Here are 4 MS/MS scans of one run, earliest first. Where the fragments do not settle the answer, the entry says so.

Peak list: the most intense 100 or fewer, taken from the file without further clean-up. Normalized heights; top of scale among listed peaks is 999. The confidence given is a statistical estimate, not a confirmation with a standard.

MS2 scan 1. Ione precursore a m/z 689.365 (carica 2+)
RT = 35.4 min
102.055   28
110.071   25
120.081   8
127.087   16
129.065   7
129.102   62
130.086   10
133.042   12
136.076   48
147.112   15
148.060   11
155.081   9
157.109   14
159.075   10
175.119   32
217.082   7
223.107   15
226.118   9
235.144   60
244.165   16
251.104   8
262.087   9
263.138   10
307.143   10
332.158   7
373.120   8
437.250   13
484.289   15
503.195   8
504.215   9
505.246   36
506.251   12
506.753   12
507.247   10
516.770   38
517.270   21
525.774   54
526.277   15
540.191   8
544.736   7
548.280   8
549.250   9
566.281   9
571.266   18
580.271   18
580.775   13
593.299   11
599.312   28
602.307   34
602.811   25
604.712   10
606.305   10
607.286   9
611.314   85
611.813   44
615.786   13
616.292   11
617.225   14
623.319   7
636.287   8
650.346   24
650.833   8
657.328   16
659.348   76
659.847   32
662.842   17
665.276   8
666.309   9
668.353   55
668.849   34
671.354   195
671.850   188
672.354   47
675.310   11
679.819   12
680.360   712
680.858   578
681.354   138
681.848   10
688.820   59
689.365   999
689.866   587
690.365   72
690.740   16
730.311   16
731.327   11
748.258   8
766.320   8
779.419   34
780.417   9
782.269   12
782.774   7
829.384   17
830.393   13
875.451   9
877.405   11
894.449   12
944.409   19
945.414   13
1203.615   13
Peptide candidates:
1. VIDRDGREVYR	0.95
Peak annotations:
689.365 parent^2+
680.360 parent-H2O^2+
689.866 parent^2+ isotope
680.858 parent-H2O^2+ isotope
681.354 parent-H2O^2+ 2nd isotope
690.365 parent^2+ 2nd isotope
235.144 int(VY-CO)
525.774 y8^2+
136.076 imm. Y
516.770 y8-H2O^2+
779.419 y6
602.307 b10^2+
175.119 y1
599.312 b5
102.055 imm. E
602.811 b10^2+ isotope
517.270 y8-H2O^2+ isotope
526.277 y8^2+ isotope
484.289 b4
157.109 y1-H2O
1203.615 b10
437.250 y3
894.449 y7
877.405 y7-NH3
593.299 b10-H2O^2+
263.138 int(VY)
780.417 y6 isotope
548.280 y4-H2O

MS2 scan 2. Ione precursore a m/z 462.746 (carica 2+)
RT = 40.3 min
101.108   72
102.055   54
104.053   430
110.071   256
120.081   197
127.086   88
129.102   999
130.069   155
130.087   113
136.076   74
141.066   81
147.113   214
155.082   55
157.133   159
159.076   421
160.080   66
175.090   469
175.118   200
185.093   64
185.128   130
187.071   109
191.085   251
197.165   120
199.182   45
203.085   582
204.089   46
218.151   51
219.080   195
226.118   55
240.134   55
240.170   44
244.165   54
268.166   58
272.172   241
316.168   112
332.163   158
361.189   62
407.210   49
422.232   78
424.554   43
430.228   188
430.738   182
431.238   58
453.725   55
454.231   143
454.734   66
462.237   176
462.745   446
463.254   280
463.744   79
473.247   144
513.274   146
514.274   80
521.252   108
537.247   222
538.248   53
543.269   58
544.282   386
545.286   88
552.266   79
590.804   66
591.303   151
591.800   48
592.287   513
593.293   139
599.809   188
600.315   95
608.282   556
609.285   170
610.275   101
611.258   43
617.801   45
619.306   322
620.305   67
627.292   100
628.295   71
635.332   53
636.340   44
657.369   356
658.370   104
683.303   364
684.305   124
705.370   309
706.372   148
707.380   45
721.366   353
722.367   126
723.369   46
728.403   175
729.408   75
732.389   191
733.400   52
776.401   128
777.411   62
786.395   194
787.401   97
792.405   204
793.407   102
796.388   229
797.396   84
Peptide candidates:
1. KIMMM(+15.99)VR	0.60
2. KIMM(+15.99)MVR	0.30
Positional isomers that this scan does not fully resolve.
Peak annotations for the first candidate:
462.745 parent^2+
104.053 imm. M
683.303 y5
619.306 y5-CH4SO
796.388 y6
175.118 y1
732.389 y6-CH4SO
454.231 parent-NH3^2+
684.305 y5 isotope
797.396 y6 isotope
552.266 y4
101.108 a1
620.305 y5-CH4SO isotope
454.734 parent-NH3^2+ isotope
Further peaks fit a co-eluting peptide: MAIANTM(+15.99)R (2+, m/z 462.23): b2 203.085, b3 316.168, y4 537.247, y5 608.282, y6 721.366, y7 792.405

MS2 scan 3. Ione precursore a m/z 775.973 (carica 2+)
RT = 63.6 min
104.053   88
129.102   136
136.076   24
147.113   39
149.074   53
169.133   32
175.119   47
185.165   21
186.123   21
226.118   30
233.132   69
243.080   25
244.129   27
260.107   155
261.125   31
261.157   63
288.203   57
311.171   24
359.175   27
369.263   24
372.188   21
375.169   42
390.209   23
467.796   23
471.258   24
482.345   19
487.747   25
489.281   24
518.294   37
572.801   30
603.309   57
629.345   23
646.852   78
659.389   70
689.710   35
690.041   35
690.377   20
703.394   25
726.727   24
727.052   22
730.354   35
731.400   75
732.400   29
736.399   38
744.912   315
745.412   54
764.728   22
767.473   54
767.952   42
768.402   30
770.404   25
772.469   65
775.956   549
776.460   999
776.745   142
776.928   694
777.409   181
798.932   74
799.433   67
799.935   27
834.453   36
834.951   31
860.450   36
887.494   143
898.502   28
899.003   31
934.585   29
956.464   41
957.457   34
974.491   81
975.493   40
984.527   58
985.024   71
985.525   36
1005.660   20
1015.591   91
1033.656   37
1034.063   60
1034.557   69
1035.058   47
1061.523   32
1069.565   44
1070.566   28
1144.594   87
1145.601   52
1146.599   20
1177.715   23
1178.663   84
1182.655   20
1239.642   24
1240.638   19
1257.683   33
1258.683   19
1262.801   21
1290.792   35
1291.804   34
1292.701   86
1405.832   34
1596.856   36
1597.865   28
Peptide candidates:
1. IVRLPLNQVGSLNK	0.90
Peak annotations:
129.102 y1-H2O
261.157 y2
147.113 y1
518.294 y5
1033.656 b9
1290.792 b12
1291.804 b12 isotope
934.585 b8
244.129 y2-NH3
369.263 b3
1177.715 b11
467.796 b8^2+
185.165 a2
1262.801 a12
1005.660 a9
482.345 b4
Further peaks fit a co-eluting peptide: MQVGDKAPEILGINEKGEEIR (3+, m/z 776.07): y1 175.119, b2 260.107, y2 288.203, b3 359.175, y5 603.309, b7 730.354, y7 860.450, y8 974.491, y10 1144.594, b12 1239.642, y11 1257.683, y14 1596.856

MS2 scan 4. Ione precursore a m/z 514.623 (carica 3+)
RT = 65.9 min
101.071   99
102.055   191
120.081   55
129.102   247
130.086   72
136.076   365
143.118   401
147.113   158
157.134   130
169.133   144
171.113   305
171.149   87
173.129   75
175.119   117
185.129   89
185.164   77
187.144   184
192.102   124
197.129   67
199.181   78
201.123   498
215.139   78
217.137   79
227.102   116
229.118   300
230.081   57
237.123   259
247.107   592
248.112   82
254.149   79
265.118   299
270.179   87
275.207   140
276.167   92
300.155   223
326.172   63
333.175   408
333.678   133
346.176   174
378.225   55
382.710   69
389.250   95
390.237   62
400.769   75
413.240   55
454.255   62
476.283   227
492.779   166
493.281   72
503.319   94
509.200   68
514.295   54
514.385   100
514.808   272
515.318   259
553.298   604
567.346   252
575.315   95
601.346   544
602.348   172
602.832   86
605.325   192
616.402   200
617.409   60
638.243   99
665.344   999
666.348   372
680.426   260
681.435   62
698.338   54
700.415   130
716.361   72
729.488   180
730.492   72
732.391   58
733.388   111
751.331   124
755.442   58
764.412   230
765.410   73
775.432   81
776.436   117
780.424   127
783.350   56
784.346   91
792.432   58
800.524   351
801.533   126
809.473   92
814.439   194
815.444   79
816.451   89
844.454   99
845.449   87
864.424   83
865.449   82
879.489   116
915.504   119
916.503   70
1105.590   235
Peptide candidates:
1. KPIDLLEQESLTR	0.90
Peak annotations:
680.426 b6
567.346 b5
476.283 y4
605.325 y5
102.055 imm. E
175.119 y1
733.388 y6
101.071 imm. Q
389.250 y3
809.473 b7
276.167 y2
716.361 y6-NH3
681.435 b6 isotope
Further peaks fit a co-eluting peptide: DLALLIDKK (2+, m/z 514.82): y1 147.113, b2 229.118, y2 275.207, b3 300.155, y3 390.237, b4 413.240, y4 503.319, y5 616.402, y6 729.488, y7 800.524

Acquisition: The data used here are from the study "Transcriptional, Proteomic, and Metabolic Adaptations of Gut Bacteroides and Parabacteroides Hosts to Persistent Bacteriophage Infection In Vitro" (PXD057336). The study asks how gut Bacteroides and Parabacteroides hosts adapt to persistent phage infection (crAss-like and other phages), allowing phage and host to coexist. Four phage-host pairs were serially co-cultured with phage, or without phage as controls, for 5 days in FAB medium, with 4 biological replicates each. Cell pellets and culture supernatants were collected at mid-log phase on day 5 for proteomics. The peptides result from digestion with trypsin. Acquired on Orbitrap Exploris 480 with HCD.